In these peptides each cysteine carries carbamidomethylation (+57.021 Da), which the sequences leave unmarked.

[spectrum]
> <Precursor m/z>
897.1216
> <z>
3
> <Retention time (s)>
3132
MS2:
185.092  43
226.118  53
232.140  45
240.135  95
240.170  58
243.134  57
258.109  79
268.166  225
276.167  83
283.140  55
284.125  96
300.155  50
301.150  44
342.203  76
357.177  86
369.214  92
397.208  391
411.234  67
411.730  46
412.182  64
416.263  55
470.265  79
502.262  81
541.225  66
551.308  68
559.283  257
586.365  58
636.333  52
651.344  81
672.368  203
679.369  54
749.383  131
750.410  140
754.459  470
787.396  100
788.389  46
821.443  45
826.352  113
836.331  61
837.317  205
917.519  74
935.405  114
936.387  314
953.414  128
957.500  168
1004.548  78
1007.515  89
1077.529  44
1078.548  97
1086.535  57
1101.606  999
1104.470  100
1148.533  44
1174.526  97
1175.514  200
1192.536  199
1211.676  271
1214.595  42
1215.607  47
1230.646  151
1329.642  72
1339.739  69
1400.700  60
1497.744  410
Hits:
1) QPFHGGDDVPAAPGLEPSYPAGLAIGR (prob. 90%)
Mods: none; Calculated mass: 2688.3296 Da; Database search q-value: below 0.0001; Precursor neutral mass: 2688.343 Da; Stretches of unproven order: Q1-P2, F3-V9, P10-A12, P13-G14, P20-A21, G22-L23, A24-I25, G26-R27
Fragment matches:
PS internal 185.092
b2 226.118
y2 232.140
PAA internal 240.135
LE internal 243.134
VPA internal 268.166
GLE internal 300.155
y8-NH3^2 369.214
PGLE internal 397.208
y4 416.263
y11^2 551.308
y6 586.365
y13^2 672.368
y8 754.459
b8-H2O 836.331
b8-NH3 837.317
y9 917.519
b9-H2O 935.405
b9-NH3 936.387
b9 953.414
y10 1004.548
y11 1101.606
b11-NH3 1104.470
b12-H2O 1174.526
b12-NH3 1175.514
b12 1192.536
y12 1230.646

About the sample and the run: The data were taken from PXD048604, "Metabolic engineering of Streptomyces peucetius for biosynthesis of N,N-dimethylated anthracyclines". Derived from Streptomyces peucetius subsp. caesius. The industrial Streptomyces peucetius strain G001 was engineered with aclarubicin and rhodomycin pathway genes and a dnrS deletion to produce N,N-dimethylated anthracyclines. Label-free quantitative proteomics of the engineered strain MAG304, grown in E1 medium and harvested after 2, 3 or 4 days, was used to check whether the P450 DoxA is abundant enough. Protein cleavage by trypsin. The instrument in this experiment was Q Exactive HF; ions were fragmented by HCD.